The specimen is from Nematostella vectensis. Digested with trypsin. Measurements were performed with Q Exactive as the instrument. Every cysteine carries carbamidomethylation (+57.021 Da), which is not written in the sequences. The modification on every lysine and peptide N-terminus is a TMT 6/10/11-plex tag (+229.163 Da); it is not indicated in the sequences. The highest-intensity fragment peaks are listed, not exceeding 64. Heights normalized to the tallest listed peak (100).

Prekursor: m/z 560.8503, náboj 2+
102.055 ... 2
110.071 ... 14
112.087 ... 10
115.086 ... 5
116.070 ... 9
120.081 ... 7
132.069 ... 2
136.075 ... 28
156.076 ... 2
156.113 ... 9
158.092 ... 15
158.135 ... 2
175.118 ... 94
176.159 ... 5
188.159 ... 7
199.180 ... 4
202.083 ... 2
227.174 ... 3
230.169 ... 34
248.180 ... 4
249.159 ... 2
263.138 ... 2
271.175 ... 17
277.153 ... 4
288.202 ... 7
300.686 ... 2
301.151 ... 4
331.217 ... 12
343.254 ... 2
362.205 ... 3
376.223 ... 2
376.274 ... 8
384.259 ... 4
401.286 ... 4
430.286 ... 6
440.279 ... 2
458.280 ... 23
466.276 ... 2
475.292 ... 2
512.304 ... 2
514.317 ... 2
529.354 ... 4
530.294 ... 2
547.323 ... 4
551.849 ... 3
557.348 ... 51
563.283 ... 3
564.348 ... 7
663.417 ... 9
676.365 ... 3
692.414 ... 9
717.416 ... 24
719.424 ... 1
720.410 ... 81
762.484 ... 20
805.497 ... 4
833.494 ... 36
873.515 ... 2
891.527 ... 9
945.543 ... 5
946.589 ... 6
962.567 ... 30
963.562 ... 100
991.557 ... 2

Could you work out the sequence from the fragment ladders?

Precursor (2+) at m/z 560.8503: neutral mass 1119.686 Da.

Starting from water plus a proton (19.018), the y series reads from the C-terminus:
y1 175.118: +156.100 = R
y2 288.202: +113.084 = L/I
y3 401.286: +113.084 = L/I
y4 564.348: +163.062 = Y
y5 663.417: +99.069 = V
y6 762.484: +99.067 = V
How far from the last y ion to MH+? 358.21 = E with the terminal +229.16

b series, N-terminal residue first, counted from a proton (1.007):
b2 458.280: +457.273 = maybe D + L/I, or E + V, or M + P, after taking off the terminal +229.16; order not shown
b3 557.348: +99.068 = V
b4 720.410: +163.062 = Y
b5 833.494: +113.084 = L/I
Gap from the last b ion to MH+ - H2O: 269.19 = maybe L/I + R; order not shown

The peptide in the match is EVVYLLR, at 1119.685 Da by calculation. The steps do not tell L from I, so the letters chosen there are not shown by the ladders.

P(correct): 0.99
Peak identities:
* 102.055 = imm. E
* 112.087 = imm. R-NH3
* 136.075 = imm. Y
* 158.092 = y1-NH3+
* 175.118 = y1+
* 199.180 = internal LL-CO
* 227.174 = internal LL
* 230.169 = whole tag
* 249.159 = internal YL-CO
* 263.138 = internal VY
* 271.175 = y2-NH3+
* 277.153 = internal YL
* 288.202 = y2+
* 331.217 = a1+
* 362.205 = internal VVY
* 376.223 = internal VYL
* 384.259 = y3-NH3+
* 401.286 = y3+
* 430.286 = a2+
* 458.280 = b2+
* 475.292 = internal VVYL
* 529.354 = a3+
* 547.323 = y4-NH3+
* 551.849 = parent-H2O++
* 557.348 = b3+
* 564.348 = y4+
* 663.417 = y5+
* 692.414 = a4+
* 720.410 = b4+
* 762.484 = y6+
* 805.497 = a5+
* 833.494 = b5+